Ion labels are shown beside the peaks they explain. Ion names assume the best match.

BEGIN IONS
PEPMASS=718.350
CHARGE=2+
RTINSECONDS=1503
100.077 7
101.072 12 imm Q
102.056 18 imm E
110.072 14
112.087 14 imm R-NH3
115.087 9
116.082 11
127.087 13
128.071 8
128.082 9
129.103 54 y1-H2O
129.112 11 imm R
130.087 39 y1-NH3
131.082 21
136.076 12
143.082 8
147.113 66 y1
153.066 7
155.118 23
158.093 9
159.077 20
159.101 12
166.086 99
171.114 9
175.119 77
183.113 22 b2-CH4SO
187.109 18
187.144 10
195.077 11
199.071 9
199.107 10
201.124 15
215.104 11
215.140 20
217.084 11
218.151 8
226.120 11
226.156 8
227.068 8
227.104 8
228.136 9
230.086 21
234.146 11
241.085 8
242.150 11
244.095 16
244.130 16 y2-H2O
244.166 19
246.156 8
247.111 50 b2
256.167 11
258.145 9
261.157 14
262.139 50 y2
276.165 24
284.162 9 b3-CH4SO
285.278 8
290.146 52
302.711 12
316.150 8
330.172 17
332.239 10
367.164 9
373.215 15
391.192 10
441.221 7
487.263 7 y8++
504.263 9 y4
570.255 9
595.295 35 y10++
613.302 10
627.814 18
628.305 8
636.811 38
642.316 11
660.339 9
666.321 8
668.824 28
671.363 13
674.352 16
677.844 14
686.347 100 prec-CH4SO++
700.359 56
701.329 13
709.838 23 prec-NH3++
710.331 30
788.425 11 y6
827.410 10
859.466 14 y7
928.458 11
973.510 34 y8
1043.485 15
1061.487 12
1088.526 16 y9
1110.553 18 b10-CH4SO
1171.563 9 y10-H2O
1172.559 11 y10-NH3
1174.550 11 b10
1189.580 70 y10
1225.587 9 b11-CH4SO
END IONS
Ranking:
* VM[Oxidation]TDNAQRLEDK (0.99)
Mods: oxidation on M2
Share of listed intensity explained: 39%
Cleavages seen: 8 of 11
Source protein: DnaJ homolog subfamily B member 13 (dnj-13, Q20774)
Residues: 184-195
Species: Caenorhabditis elegans
Precursor neutral mass: 1434.685 Da
Stretches of unproven order: V1-M2, Q7-R8, L9-E10

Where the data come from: Organisms in this study: Caenorhabditis elegans and Homo sapiens. The digesting enzyme was trypsin. Note that the data were acquired on Q Exactive HF with HCD fragmentation.